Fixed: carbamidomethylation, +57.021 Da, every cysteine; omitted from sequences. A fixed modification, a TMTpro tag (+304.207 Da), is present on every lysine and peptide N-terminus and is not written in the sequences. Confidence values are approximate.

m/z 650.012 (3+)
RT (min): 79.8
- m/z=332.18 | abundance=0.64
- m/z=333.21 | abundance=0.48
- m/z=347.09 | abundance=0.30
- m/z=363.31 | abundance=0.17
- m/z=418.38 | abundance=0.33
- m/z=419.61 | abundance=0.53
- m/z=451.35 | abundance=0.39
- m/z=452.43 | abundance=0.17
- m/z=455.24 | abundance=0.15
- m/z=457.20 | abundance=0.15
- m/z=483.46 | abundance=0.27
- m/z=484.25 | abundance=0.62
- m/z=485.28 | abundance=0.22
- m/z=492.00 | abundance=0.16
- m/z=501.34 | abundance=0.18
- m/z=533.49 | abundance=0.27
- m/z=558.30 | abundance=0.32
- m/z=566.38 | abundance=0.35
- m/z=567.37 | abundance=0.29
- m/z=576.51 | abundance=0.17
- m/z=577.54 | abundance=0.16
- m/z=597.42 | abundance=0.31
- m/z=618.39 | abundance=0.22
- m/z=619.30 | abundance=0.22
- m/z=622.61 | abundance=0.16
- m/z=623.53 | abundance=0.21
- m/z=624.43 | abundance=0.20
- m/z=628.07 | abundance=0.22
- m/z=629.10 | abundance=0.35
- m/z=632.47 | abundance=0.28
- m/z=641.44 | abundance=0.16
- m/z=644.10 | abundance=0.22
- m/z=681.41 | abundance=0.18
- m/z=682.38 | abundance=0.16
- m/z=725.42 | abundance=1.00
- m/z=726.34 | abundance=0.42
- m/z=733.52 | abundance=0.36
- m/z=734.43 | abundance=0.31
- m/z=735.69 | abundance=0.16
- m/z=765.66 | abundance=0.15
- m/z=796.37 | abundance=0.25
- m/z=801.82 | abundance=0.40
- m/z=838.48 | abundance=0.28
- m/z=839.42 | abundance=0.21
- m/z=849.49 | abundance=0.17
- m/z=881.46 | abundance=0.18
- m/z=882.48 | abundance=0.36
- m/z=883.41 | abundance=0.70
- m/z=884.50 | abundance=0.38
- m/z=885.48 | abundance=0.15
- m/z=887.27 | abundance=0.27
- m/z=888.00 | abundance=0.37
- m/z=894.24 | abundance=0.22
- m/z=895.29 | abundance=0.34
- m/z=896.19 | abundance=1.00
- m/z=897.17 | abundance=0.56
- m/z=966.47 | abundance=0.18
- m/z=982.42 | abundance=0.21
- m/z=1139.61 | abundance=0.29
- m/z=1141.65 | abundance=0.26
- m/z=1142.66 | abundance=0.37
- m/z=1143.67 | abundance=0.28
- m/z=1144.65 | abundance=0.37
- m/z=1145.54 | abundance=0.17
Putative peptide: YQELQVSAQLHGDR 0.99
Mods: only the fixed ones; Matched intensity: 28%; Bond coverage: 7 of 13; Protein match: Keratin, type II cytoskeletal 78 (KRT78, Q8N1N4); Location: 308-321; Protein's organism: Homo sapiens; Precursor neutral mass: 1947.014 Da; Order taken from the database: Y1-L4, A8-Q9, G12-R14
Identified fragments: y3 = 347.09, y4 = 484.25, y5 = 597.42, y7 = 796.37, y8 = 883.41, y9 = 982.42, y9^2 = 492.00, b4 = 838.48, b5 = 966.47, b11^2 = 801.82, y6^2 or b3^2 = 363.31, y6 or b3 = 725.42, prec-H2O^3 = 644.10, y4 M+1 = 485.28, y8 M+1 = 884.50

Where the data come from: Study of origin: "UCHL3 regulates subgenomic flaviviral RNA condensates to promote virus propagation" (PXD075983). Species: Homo sapiens. The sample: strain: HEK293; material: streptavidin pulldown of cell lysate; extract: biotinylated proteins (BASU proximity labelling, streptavidin enrichment); mixed conditions: ZIKV sfRNA-BoxB or control RNA motif, Zika virus or mock infection. Digestion of the proteins employed trypsin. Fragmentation by CID; spectra measured on Q Exactive HF. Expect fragment mass errors of up to 0.5 m/z.